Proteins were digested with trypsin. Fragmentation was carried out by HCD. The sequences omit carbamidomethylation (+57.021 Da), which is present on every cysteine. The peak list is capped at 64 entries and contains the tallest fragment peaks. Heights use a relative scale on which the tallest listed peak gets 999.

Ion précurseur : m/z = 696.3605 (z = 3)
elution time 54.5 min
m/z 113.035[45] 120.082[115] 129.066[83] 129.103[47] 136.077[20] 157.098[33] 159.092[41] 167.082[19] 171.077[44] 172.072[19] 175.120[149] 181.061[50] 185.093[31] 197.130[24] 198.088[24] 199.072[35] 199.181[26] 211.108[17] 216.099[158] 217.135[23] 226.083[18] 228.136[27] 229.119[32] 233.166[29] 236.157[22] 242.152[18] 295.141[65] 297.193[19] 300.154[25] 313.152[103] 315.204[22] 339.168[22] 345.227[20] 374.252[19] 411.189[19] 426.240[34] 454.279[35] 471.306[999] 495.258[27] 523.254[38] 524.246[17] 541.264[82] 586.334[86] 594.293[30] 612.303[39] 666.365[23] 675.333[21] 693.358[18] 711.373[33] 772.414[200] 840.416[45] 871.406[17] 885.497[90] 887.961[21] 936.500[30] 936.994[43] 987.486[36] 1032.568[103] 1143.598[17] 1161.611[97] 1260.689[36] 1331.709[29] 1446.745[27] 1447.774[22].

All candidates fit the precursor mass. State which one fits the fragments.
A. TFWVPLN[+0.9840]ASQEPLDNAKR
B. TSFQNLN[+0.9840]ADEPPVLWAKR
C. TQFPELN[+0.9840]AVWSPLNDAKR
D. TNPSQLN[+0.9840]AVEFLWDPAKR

Candidate D, TNPSQLN[+0.9840]AVEFLWDPAKR.

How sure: 95%
Fragment assignments: y(4) (471.306), y(6) (772.414), b(2) (216.099), y(1) (175.120), imm(F) (120.082), b(3) (313.152), y(8) (1032.568), y(9) (1161.611), y(7) (885.497), y(5) (586.334), PSQLN[+0.9840] internal (541.264), b(3)-18 (295.141), y(16)^2+ iso1 (936.994), imm(W) (159.092), PSQLN[+0.9840]A internal (612.303), y(10) (1260.689), b(2)-17 (199.072), y(4)-17 (454.279), PSQL internal (426.240), PS-28 internal (157.098), LN[+0.9840] internal (229.119), PS internal (185.093), y(16)^2+ (936.500), y(11) (1331.709), y(12) (1446.745), LN[+0.9840]A internal (300.154), b(2)-18 (198.088), y(11)^2+ (666.365), y(4)^2+ (236.157), y(15)^2+ (887.961), PS-18 internal (167.082), PAK internal (297.193), y(3) (374.252), QL internal (242.152), y(9)-18 (1143.598)